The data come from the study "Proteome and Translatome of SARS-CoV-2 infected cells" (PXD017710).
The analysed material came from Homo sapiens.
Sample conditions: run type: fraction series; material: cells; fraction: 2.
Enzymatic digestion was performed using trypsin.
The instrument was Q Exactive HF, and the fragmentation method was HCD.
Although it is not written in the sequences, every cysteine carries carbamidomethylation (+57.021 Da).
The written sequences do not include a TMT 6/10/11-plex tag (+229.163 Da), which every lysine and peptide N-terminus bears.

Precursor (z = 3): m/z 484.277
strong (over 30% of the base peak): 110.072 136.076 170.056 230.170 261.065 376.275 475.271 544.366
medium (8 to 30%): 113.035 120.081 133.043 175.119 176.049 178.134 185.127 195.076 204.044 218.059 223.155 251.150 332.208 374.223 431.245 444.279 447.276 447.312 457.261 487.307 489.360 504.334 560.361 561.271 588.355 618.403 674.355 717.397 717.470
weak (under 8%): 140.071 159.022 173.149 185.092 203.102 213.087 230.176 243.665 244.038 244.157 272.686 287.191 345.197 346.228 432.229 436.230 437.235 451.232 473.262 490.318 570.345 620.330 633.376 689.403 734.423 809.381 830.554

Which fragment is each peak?
376.275 is y1 | 504.334 is y2 | 633.376 is y3 | 734.423 is y4 | 287.191 is b1 | 374.223 is b2 | 475.271 is b3 | 588.355 is b4 | 717.397 is b5 | 487.307 is y2-NH3 | 244.157 is y2-NH3(2+) | 457.261 is b3-H2O | 570.345 is b4-H2O | 346.228 is a2 | 447.276 is a3 | 560.361 is a4 | 689.403 is a5 | 230.170 is whole tag

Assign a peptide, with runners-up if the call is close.
#1 GSTIETEQK (99%)